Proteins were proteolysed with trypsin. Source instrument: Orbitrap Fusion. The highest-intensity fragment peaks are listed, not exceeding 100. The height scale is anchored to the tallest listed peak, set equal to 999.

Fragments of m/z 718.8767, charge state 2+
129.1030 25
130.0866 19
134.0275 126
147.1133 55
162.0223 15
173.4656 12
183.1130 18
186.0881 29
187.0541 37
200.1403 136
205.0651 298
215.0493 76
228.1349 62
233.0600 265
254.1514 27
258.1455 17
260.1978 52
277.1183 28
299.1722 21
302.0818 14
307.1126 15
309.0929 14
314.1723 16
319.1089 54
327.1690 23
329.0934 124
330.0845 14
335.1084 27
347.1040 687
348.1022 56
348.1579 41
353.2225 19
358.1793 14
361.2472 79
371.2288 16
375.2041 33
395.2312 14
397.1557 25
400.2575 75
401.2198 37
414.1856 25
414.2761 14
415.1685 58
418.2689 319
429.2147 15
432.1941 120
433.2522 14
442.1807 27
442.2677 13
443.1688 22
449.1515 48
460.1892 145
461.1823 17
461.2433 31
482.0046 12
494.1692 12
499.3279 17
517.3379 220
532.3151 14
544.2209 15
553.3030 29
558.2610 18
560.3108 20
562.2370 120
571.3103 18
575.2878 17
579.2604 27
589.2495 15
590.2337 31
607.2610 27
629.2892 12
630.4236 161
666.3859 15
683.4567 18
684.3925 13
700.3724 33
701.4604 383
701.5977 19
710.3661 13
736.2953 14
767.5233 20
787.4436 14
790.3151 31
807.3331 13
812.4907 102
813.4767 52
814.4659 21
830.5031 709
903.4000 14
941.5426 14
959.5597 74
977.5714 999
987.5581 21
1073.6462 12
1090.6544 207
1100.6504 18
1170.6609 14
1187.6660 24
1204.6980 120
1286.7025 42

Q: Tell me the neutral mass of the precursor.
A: By the relation M = (m/z − 1.00728) × 2, M is 1435.739 Da.

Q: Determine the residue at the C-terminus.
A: K, that is, lysine.

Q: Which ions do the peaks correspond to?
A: 147.1133 y1; 260.1978 y2; 361.2472 y3; 418.2689 y4; 517.3379 y5; 630.4236 y6; 701.4604 y7; 830.5031 y8; 977.5714 y9; 1090.6544 y10; 1204.6980 y11; 233.0600 b2; 347.1040 b3; 460.1892 b4; 607.2610 b5; 736.2953 b6; 807.3331 b7; 129.1030 y1-H2O; 130.0866 y1-NH3; 400.2575 y4-H2O; 499.3279 y5-H2O; 683.4567 y7-H2O; 812.4907 y8-H2O; 813.4767 y8-NH3; 959.5597 y9-H2O; 1187.6660 y11-NH3; 215.0493 b2-H2O; 329.0934 b3-H2O; 442.1807 b4-H2O; 589.2495 b5-H2O; 590.2337 b5-NH3; 790.3151 b7-NH3; 903.4000 b8-NH3; 134.0275 a1; 205.0651 a2; 319.1089 a3; 432.1941 a4; 579.2604 a5; 710.3661 precursor-NH3²⁺; 186.0881 int AN; 200.1403 int NL-CO; 228.1349 int NL; 258.1455 int VGT; 277.1183 int FE; 299.1722 int ANL; 314.1723 int EAL; 348.1579 int FEA; 371.2288 int LVGT; 375.2041 int NLF; 461.2433 int LFEA

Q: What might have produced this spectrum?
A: C[Carboxymethyl]ANLFEALVGTLK (99%)